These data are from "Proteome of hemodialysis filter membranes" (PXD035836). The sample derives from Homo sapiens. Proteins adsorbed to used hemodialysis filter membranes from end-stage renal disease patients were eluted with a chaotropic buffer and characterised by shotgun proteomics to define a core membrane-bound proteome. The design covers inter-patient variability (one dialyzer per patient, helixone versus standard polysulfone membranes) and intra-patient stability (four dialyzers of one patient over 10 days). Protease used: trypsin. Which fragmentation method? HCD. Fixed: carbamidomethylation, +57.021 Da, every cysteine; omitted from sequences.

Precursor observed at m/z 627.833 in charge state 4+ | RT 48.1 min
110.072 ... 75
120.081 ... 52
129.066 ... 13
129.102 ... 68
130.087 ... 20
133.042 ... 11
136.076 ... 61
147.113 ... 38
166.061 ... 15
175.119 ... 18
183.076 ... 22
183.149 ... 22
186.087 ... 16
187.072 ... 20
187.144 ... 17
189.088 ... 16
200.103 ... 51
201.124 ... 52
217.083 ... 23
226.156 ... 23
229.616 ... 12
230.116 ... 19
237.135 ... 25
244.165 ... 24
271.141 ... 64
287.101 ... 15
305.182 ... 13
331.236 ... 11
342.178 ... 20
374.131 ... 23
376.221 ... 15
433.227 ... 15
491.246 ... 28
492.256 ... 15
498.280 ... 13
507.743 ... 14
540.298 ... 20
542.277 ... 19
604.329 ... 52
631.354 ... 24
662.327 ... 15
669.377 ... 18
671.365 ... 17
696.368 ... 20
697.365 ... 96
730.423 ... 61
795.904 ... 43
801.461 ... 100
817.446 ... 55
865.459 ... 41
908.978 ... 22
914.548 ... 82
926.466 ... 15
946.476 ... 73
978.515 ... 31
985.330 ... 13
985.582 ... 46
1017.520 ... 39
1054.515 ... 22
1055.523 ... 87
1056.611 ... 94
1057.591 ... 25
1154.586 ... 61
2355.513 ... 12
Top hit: SPRPTSAPAITQGQVAEGGVLDASAK - 0.90
Modified residues: none
Monoisotopic mass: 2507.2980 Da
Share of listed intensity explained: 30%
Bonds covered: 11 of 25
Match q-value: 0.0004
Neutral mass: 2507.303 Da
Order not shown by the fragments: S1-A7, P8-A9, I10-T11, Q12-V15, G18-V20, S24-A25
Interpreted peaks: 129.102 -> y1-18, 130.087 -> y1-17, 147.113 -> y1, 201.124 -> y2-17, 230.116 -> internal-ASA, 305.182 -> y3, 376.221 -> y4, 433.227 -> b9^2, 491.246 -> y5, 540.298 -> b11^2, 604.329 -> y6, 697.365 -> b7, 817.446 -> y9, 865.459 -> b9, 946.476 -> y10, 1017.520 -> y11
Apparently also in the isolation window: AQAALAVNISAAR (2+, m/z 628.36): 175.119 -> y1, 200.103 -> b2, 271.141 -> b3, 342.178 -> b4, 631.354 -> y6, 730.423 -> y7, 801.461 -> y8, 914.548 -> y9, 985.582 -> y10, 1056.611 -> y11